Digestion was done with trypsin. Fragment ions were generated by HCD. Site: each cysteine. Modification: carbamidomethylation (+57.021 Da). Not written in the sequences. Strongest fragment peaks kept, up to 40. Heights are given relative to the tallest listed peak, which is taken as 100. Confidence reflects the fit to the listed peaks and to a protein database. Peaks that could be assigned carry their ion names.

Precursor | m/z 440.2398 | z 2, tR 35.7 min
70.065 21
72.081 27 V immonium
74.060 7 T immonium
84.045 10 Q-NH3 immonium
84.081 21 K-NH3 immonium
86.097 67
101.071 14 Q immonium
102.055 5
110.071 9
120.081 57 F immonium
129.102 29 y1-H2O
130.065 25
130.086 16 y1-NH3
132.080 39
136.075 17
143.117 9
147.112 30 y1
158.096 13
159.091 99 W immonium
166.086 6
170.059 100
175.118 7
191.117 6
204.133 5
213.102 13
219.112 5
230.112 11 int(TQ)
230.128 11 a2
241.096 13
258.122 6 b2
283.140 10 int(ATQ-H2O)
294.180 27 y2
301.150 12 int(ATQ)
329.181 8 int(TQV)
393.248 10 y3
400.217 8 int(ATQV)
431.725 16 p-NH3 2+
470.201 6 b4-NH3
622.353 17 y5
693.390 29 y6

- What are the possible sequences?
  WATQVFK [high, 99%]

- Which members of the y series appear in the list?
  y1, y2, y3, y5 and y6.

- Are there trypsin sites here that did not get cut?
  The peptide contains none.

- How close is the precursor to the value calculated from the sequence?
  Calculated m/z 440.2398 implies an error of 0.0 ppm.

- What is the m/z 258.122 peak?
  At m/z 258.122 the ion is b2, which denotes the first 2 residues (WA), charge 1+.